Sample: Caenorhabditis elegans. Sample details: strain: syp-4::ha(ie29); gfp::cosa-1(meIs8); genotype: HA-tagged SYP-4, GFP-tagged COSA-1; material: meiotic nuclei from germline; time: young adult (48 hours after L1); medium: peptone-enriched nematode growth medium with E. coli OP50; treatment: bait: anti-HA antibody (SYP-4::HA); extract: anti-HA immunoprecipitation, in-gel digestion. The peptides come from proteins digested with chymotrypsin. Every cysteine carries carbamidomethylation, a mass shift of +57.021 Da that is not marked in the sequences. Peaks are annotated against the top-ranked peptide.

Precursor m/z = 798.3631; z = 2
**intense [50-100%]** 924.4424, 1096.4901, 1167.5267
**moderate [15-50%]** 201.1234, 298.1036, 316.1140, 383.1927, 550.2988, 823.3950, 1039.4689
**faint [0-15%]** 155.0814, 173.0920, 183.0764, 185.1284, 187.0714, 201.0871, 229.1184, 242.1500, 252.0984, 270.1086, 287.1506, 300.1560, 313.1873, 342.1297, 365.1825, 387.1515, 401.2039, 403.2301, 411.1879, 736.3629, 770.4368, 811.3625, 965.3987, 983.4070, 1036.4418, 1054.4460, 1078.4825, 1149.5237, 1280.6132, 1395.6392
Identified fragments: 403.2301 [y3], 550.2988 [y4], 736.3629 [y6], 823.3950 [y7], 924.4424 [y8], 1039.4689 [y9], 1096.4901 [y10], 1167.5267 [y11], 1280.6132 [y12], 1395.6392 [y13], 201.0871 [b2], 316.1140 [b3], 229.1184 [y2-H2O], 1078.4825 [y10-H2O], 1149.5237 [y11-H2O], 183.0764 [b2-H2O], 298.1036 [b3-H2O], 411.1879 [b4-H2O], 173.0920 [a2], 185.1284 [int(IA)], 187.0714 [int(AD)], 242.1500 [int(IAG)], 300.1560 [int(ADI)]
Proposed peptide: EADIAGDTSGEFRDL
Reliability: 99%
Mods: none | Chemical formula: C66H102N18O28 | Precursor mass error: +0.3 ppm | Matched intensity: 81% | Bonds covered: 10 of 14 | Protein match: Annexin (nex-1, G5EEA8) | Organism: Caenorhabditis elegans